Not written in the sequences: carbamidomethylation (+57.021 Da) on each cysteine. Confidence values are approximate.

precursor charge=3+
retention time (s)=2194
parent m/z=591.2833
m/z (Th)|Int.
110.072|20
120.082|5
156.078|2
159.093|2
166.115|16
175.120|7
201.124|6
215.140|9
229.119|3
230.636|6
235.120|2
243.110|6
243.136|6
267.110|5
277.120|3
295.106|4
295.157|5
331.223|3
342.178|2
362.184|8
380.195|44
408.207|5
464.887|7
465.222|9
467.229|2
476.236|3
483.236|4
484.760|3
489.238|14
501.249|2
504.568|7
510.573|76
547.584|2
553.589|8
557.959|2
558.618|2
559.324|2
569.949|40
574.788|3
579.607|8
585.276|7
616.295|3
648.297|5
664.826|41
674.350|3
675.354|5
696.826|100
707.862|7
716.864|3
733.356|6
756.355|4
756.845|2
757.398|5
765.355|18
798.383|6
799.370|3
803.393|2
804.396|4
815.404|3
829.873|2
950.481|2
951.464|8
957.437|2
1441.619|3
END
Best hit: LEHPM(ox)FWPEEERR
Conf.: near certain
Also possible: none
Calculated mass: 1770.8148 Da | Intensity explained: 80% | Observed mass: 1770.828 Da
Fragment ions: 696.826 y10^2, 510.573 y11^3, 380.195 b3, 664.826 y10-64^2, 569.949 precursor-64^3, 110.072 H immonium, 765.355 y11^2, 166.115 y2^2, 215.140 a2, 465.222 y10^3 iso1, 362.184 b3-18, 553.589 y12^3, 585.276 precursor-18^3, 175.120 y1, 464.887 y10^3, 733.356 y11-64^2, 230.636 y3^2, 243.136 b2, 798.383 y6-17, 267.110 int EH, 295.157 y4^2, 120.082 F immonium, 408.207 y6^2, 648.297 y9^2, 756.355 y11-18^2, 1441.619 b11, 799.370 b12^2, 815.404 y6, 331.223 y2, 159.093 W immonium, 829.873 y12^2, 756.845 y11-17^2, 501.249 y7^2, 235.120 int HP, 957.437 b7

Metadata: The sample was sourced from Homo sapiens. Digest: trypsin. Fragmentation | HCD.